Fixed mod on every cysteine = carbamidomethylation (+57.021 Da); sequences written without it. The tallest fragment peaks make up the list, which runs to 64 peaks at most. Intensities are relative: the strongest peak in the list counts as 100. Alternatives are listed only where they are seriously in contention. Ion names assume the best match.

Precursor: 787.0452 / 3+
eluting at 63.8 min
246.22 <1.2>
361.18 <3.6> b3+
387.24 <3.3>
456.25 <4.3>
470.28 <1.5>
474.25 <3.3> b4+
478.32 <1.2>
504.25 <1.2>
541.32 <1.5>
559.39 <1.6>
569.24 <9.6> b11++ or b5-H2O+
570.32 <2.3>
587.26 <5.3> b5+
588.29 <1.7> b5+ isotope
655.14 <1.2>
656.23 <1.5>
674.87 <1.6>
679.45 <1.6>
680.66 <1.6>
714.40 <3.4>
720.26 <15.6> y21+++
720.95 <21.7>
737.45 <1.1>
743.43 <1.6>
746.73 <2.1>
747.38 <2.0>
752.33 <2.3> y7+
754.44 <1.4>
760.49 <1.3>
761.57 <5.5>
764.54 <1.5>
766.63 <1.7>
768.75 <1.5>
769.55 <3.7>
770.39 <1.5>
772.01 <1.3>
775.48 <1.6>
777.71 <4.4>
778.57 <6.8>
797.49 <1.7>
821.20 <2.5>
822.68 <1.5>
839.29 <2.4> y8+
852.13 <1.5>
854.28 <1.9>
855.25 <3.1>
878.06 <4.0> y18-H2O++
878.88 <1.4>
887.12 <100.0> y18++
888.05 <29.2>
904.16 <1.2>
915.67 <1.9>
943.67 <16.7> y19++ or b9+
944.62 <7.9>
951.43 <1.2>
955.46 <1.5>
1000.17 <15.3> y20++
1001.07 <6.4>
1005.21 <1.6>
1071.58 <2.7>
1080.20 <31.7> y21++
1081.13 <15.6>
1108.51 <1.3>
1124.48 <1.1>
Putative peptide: TVCLIPTSAHGTNPASAQMAGM(ox)K
ID confidence: 60%
Could also be: TVCLIPTSAHGTNPASAQM(ox)AGMK (35%)
The fragments leave the site open.
Precursor neutral mass: 2358.114 Da

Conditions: Sample from Magallana gigas. Recorded for this sample: material: gill mitochondria; extract: phosphoprotein-enriched mitochondrial proteins. Cleaved with trypsin. Fragmentation technique: CID. Fragment tolerance: 0.5 m/z.